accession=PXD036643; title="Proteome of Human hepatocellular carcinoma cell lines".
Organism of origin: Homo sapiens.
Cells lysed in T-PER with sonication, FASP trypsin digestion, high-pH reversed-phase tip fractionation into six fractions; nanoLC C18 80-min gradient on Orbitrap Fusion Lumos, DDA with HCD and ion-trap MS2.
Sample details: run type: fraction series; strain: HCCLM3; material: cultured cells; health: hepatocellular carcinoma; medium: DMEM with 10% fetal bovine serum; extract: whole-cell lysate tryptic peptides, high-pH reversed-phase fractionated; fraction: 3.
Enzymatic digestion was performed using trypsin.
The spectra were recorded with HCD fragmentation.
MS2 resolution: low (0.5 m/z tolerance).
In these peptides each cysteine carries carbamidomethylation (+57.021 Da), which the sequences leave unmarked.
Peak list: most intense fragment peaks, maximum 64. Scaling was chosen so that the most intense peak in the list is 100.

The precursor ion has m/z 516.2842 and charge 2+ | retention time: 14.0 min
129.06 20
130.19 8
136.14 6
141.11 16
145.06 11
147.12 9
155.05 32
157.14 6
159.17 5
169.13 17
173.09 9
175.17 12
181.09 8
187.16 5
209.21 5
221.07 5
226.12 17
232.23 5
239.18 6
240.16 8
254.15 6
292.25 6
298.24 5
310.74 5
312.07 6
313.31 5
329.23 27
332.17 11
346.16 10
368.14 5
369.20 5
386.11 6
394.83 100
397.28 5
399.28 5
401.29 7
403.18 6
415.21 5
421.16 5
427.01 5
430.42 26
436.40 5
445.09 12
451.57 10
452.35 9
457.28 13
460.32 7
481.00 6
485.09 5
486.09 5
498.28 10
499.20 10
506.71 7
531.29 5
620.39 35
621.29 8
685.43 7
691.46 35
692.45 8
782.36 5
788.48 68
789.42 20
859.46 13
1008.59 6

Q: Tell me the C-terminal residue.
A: R, that is, arginine.

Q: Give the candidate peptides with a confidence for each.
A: ATAPAYKPGR
Reliability: almost certain, 99%

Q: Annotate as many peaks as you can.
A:
175.17,y1 +R
232.23,y2 +G
329.23,y3 +P
457.28,y4 +K
620.39,y5 +Y
310.74,y5²⁺
691.46,y6 +A
346.16,y6²⁺
788.48,y7 +P
394.83,y7²⁺
859.46,y8 +A
430.42,y8²⁺
173.09,b2 +AT
157.14,y1-H2O
155.05,b2-H2O
226.12,b3-H2O
685.43,b7-H2O
782.36,b8-H2O
145.06,a2
136.14,imm Y
621.29,y5+i
692.45,y6+i
789.42,y7+i

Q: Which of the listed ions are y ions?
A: y1, y2, y3, y4, y5, y6, y7 and y8.

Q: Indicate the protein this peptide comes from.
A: Biorientation of chromosomes in cell division protein 1-like 1 (BOD1L1, Q8NFC6), residues 1176 to 1185.

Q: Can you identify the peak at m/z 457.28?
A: The peak at m/z 457.28 is y4: the last 4 residues (KPGR), charge 1+.